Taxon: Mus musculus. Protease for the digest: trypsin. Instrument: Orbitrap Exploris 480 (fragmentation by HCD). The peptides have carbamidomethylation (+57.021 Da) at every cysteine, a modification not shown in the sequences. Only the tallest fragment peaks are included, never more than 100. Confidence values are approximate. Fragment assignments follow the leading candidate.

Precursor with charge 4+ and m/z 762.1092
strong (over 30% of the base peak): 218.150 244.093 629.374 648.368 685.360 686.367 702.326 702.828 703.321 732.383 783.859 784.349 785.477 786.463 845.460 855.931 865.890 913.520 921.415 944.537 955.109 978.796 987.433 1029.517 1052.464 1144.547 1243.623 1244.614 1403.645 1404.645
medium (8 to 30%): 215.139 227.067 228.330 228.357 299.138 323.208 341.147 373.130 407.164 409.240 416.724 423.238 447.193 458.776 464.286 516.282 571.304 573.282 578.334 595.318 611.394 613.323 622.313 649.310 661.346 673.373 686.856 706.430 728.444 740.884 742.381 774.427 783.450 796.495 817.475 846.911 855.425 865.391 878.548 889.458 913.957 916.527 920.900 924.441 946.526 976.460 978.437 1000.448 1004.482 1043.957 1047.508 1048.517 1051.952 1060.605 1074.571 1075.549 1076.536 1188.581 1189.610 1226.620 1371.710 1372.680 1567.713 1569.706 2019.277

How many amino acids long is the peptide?
Residue count: 25.

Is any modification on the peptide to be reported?
Modifications to report: none.

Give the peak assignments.
218.15 is y_2+ +AK, 464.29 is y_4+ +FV, 578.33 is y_5+ +N, 706.43 is y_6+ +K, 1029.52 is y_8+ +CY, 1144.55 is y_9+ +D, 1243.62 is y_10+ +V, 622.31 is y_10++, 1403.65 is y_11+ +C, 702.33 is y_11++, 783.86 is y_12++ +Y, 865.39 is y_13++ +Y, 673.37 is b_6+, 774.43 is b_7+ +T, 845.46 is b_8+ +A, 423.24 is b_8++, 944.54 is b_9+ +V, 1188.58 is b_11+ +ED, 920.90 is y_14-NH3++, 978.44 is y_15-NH3++, 1000.45 is b_17-NH3++, 817.48 is a_8+, 702.83 is y_11++ isotope, 1404.65 is y_11+ isotope

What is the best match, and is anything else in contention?
LAGQRFTAVEDQYYCVDCYKNFVAK (99%)

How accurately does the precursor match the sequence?
The computed m/z is 762.1113; the error is therefore -2.7 ppm.

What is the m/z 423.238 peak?
The peak at m/z 423.238 comes from b_8++, that is, the first 8 residues (LAGQRFTA), charge 2+.

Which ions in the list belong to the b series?
b6, b7, b8, b9 and b11.

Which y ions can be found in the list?
y2, y4, y5, y6, y8, y9, y10, y11, y12 and y13.